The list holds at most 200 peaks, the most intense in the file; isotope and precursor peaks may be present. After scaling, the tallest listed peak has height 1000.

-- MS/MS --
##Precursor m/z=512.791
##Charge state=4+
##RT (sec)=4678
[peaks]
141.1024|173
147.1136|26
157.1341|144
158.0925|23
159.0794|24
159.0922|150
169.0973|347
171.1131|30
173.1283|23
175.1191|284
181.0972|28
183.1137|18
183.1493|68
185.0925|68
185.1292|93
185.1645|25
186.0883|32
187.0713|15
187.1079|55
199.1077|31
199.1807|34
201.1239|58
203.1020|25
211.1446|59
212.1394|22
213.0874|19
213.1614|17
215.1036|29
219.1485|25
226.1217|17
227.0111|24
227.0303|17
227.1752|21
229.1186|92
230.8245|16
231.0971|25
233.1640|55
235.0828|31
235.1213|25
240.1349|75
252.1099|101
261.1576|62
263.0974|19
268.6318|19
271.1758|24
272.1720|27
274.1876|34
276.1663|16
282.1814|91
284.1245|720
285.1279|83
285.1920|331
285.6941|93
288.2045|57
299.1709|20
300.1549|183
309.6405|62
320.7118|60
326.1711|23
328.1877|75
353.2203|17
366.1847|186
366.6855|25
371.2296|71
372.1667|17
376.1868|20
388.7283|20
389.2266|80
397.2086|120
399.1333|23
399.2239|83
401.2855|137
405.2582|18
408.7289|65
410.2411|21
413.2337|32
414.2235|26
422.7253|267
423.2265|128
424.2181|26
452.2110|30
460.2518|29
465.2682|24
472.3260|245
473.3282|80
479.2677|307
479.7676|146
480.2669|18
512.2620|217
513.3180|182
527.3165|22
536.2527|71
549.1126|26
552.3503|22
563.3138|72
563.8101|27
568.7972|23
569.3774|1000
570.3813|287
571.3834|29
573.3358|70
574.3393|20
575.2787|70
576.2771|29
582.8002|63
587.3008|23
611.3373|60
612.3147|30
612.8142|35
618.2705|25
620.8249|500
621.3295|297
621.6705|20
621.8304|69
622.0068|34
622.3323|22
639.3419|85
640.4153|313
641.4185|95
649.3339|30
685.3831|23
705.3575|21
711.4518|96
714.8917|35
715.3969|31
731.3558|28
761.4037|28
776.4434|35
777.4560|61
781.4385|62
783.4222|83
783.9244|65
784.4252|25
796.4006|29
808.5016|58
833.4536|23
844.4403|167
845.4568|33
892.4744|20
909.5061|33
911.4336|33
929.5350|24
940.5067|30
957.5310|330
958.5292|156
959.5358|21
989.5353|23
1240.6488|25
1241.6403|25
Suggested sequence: NHGATHLLLPADPAAPALLR
Probability: 99%
Runners-up: none in contention
Mods: none
Chemical formula: C92H150N28O25
Calculated mass: 2047.1327 Da
Matched intensity: 70%
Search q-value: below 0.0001
Taxon: Paracoccus denitrificans
Precursor neutral mass: 2047.135 Da
Stretches of unproven order: N1-H2, G3-H6, P10-A11
Interpreted peaks:
* 141.10 = internal-PA-CO
* 157.13 = internal-AL-CO
* 158.09 = y1-NH3
* 169.10 = internal-PA
* 175.12 = y1
* 183.15 = internal-LP-CO
* 185.09 = internal-DP-CO
* 185.13 = internal-AL
* 187.07 = internal-AD
* 199.18 = internal-LL-CO
* 211.14 = internal-LP
* 213.09 = internal-DP
* 227.18 = internal-LL
* 235.08 = b2-NH3
* 240.13 = internal-PAA
* 252.11 = b2
* 271.18 = y2-NH3
* 282.18 = internal-LPA
* 284.12 = internal-PAD
* 285.13 = internal-PAD iso1
* 285.19 = y5^2
* 285.69 = y5^2 iso1
* 288.20 = y2
* 309.64 = b6^2
* 320.71 = y6^2
* 353.22 = internal-APAL
* 366.18 = b7^2
* 366.69 = b7^2 iso1
* 397.21 = internal-LPAD
* 401.29 = y3
* 414.22 = b12^3
* 422.73 = b8^2
* 423.23 = b8^2 iso1
* 452.21 = internal-PADPA
* 472.33 = y4
* 473.33 = y4 iso1
* 479.27 = b9^2
* 479.77 = b9^2 iso1
* 480.27 = b9^2 iso2
* 552.35 = y5-NH3
* 563.31 = b11^2
* 563.81 = b11^2 iso1
* 569.38 = y5
* 570.38 = y5 iso1
* 571.38 = y5 iso2
* 612.31 = b12-NH3^2
* 612.81 = b12-NH3^2 iso1
* 618.27 = b6
* 620.82 = b12^2
* 621.33 = b12^2 iso1
* 621.83 = b12^2 iso2
* 622.33 = b12^2 iso3
* 640.42 = y6
* 641.42 = y6 iso1
* 711.45 = y7
* 731.36 = b7
* 808.50 = y8
* 844.44 = b8
* 929.54 = a9
* 940.51 = b9-NH3
* 957.53 = b9
* 958.53 = b9 iso1
* 959.54 = b9 iso2
* 1240.65 = b12
Looks chimeric with: LDFLTEMR (2+), giving b2 229.12, b3 376.19, y4 536.25, y5 649.33, y6 796.40, y7 911.43

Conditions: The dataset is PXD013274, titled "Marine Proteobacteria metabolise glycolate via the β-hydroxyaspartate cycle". Sample species: Paracoccus denitrificans PD1222. Experimental condition: strain: PD1222; material: cells; time: mid-exponential phase; extract: SDS lysate, tryptic peptides (SP3). The enzyme used for digestion was trypsin. Data were collected on Q Exactive.